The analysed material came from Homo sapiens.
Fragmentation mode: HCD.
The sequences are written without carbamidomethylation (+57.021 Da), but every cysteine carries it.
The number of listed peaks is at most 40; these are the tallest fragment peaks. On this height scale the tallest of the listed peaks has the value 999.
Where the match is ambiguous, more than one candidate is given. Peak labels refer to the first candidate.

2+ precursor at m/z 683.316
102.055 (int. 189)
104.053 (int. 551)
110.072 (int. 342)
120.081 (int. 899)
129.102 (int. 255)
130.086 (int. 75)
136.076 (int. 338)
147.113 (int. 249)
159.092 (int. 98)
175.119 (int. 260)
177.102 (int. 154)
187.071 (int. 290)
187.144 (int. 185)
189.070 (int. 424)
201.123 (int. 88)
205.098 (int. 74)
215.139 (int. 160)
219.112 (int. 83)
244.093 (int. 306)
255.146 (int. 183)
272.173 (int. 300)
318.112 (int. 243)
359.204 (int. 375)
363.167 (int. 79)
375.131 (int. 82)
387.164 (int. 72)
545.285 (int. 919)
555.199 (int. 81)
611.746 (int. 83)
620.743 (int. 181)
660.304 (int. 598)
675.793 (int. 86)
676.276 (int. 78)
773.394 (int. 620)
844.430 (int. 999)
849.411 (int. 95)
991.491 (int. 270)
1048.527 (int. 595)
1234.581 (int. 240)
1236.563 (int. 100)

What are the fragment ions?
175.119 is y1+ +R; 272.173 is y2+ +P; 359.204 is y3+ +S; 545.285 is y4+ +W; 660.304 is y5+ +D; 773.394 is y6+ +L; 844.430 is y7+ +A; 991.491 is y8+ +F; 1048.527 is y9+ +G; 1234.581 is y11+ +GE; 189.070 is b2+ +MG; 318.112 is b3+ +E; 375.131 is b4+ +G; 255.146 is y2-NH3+; 177.102 is int(GF-CO); 187.071 is int(GE); 205.098 is int(GF); 219.112 is int(FA); 244.093 is int(GEG); 102.055 is imm. E; 104.053 is imm. M; 120.081 is imm. F; 159.092 is imm. W

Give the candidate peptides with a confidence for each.
MGEGFALDWSPR
Match confidence: 99%
Lower-ranked matches: none

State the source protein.
Glutamate-rich WD repeat-containing protein 1 (GRWD1, Q9BQ67), residues 214 to 225.